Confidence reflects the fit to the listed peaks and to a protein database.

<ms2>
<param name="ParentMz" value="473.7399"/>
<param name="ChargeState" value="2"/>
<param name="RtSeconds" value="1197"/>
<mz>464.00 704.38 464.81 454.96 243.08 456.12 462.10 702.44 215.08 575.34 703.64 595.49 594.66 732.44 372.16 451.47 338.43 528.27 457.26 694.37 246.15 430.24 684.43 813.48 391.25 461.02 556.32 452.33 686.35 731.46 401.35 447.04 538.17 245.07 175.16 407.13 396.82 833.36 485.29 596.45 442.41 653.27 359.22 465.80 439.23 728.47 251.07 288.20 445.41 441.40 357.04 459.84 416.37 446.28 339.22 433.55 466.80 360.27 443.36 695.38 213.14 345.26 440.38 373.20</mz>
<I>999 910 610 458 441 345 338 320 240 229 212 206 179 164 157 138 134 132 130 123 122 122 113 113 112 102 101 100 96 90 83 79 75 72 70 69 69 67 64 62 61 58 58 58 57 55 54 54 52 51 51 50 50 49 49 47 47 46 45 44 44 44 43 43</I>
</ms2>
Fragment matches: 215.08 is a2, 243.08 is b2, 245.07 is y2-H2O, 288.20 is y5^2, 372.16 is b3, 391.25 is y3, 462.10 is y4, 485.29 is b4, 556.32 is b5, 575.34 is y5, 684.43 is b6, 686.35 is y6-H2O, 704.38 is y6, 813.48 is b7, 833.36 is y7
Best hit: LEEIAKED - confident
Chemical formula: C40H67N9O17 | Calculated mass: 945.4655 Da | Backbone bonds with an ion: 7 of 7 | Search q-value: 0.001 | Measured neutral mass: 945.465 Da

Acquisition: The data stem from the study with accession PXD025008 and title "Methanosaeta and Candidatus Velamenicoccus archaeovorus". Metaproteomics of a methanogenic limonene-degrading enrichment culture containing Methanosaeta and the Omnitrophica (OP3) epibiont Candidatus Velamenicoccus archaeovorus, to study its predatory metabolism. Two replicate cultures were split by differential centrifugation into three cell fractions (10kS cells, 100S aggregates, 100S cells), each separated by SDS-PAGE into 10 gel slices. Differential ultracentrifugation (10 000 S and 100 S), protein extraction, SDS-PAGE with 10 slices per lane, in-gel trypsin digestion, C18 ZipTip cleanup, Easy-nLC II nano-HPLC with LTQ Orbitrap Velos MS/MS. Sample details: run type: fraction series; organism: Methanosaeta and Candidatus Velamenicoccus archaeovorus (enrichment culture); material: cells; medium: methanogenic medium with limonene as carbon source; fraction: gel slice 10. The proteins were cleaved with trypsin. The fragmentation method was CID, and the measurements were made on LTQ Orbitrap Velos. MS2 resolution: low (0.5 m/z tolerance).